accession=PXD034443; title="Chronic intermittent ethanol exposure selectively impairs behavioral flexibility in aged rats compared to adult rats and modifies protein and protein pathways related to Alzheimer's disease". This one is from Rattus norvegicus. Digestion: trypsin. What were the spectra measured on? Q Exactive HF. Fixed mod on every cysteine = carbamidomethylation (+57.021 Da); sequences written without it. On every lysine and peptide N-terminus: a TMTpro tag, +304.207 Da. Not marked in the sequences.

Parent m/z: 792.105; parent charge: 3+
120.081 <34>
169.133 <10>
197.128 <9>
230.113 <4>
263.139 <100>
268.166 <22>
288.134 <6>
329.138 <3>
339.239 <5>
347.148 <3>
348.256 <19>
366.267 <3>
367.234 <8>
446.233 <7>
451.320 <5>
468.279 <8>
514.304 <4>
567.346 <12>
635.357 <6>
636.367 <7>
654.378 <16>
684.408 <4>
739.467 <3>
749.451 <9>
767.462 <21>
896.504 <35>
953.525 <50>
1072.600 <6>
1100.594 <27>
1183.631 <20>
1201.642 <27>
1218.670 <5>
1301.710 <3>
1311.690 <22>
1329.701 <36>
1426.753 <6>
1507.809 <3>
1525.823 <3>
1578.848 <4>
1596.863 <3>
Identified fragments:
263.139: y2
468.279: b1
567.346: b2
654.378: b3
767.462: b4
896.504: b5
953.525: b6
1100.594: b7
1201.642: b8
1329.701: b9
1426.753: b10
1525.823: b11
1596.863: b12
636.367: b3-H2O
749.451: b4-H2O
1183.631: b8-H2O
1311.690: b9-H2O
1507.809: b11-H2O
1578.848: b12-H2O
739.467: a4
1072.600: a7
1301.710: a9
169.133: int. PV-CO
197.128: int. PV
230.113: int. TQ
268.166: int. PVA
367.234: int. PVAV
514.304: int. PVAVF
120.081: imm. F
Candidate sequences:
* YVSLEGFTQPVAVFLGVPF [0.99]
Modified residues: only the fixed ones
Formula: C110[13C]7H173N21[15N]2O29
Calculated mass: 2373.2945 Da
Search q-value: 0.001
Neutral mass: 2373.293 Da